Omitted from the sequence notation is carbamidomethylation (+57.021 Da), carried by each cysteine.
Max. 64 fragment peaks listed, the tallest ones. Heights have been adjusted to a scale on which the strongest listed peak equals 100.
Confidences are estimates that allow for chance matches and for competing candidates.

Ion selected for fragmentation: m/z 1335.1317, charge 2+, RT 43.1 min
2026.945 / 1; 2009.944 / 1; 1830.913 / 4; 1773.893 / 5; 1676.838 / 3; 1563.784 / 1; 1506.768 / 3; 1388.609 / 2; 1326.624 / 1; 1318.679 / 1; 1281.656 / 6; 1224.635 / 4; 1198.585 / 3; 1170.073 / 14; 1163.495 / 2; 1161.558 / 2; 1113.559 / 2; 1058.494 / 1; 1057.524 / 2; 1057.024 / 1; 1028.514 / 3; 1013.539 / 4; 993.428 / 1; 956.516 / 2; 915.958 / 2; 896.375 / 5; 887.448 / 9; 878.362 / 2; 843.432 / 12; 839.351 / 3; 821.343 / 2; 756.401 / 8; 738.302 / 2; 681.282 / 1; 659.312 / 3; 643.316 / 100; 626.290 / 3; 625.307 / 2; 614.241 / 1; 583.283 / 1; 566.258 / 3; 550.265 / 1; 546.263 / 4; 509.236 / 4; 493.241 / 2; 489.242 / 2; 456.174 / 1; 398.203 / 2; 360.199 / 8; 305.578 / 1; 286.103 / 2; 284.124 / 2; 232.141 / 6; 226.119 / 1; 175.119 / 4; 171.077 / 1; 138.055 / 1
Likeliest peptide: GDTGP(ox)P(ox)GPQGPP(ox)GPQGPNGLSIPGEQGR 90%
Modified residues: oxidation on P5, oxidation on P6 and oxidation on P12
Molecular formula: C111H173N35O42
Calculated mass: 2668.2477 Da
Share of listed intensity explained: 94%
Order taken from the database: G1-T3, P8-Q9, P14-Q15, P17-N18
Annotated peaks: 171.08 is int(GP(ox)) | 175.12 is y1 | 226.12 is int(PQ) | 232.14 is y2 | 284.12 is int(GP(ox)P(ox)) | 360.20 is y3 | 489.24 is y4 | 493.24 is int(PQGPP(ox)) | 509.24 is int(P(ox)P(ox)GPQ) | 546.26 is y5 | 550.27 is int(P(ox)GPQGP) | 566.26 is int(P(ox)P(ox)GPQG) | 614.24 is b7 | 625.31 is y6-H2O | 626.29 is y6-NH3 | 643.32 is y6 | 756.40 is y7 | 821.34 is b9-H2O | 839.35 is b9 | 843.43 is y8 | 878.36 is b10-H2O | 887.45 is y18++ | 896.38 is b10 | 915.96 is y19++ | 956.52 is y9 | 993.43 is b11 | 1013.54 is y10 | 1028.51 is y21++ | 1057.02 is y22++ | 1057.52 is y22++ isotope | 1113.56 is y23++ | 1161.56 is y24-NH3++ | 1163.50 is b13 | 1170.07 is y24++ | 1198.59 is y25++ | 1224.64 is y12 | 1281.66 is y13 | 1326.62 is p-NH3++ | 1388.61 is b15 | 1506.77 is y15 | 1563.78 is y16 | 1676.84 is y17 | 1773.89 is y18 | 1830.91 is y19 | 2026.95 is b22

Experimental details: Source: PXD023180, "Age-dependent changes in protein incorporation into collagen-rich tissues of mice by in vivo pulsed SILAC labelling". In terms of species, the sample is from Mus musculus. Experimental condition: treatment: pulsed SILAC heavy lysine diet. Enzymatic digestion was performed using trypsin. The experiment used HCD for fragmentation.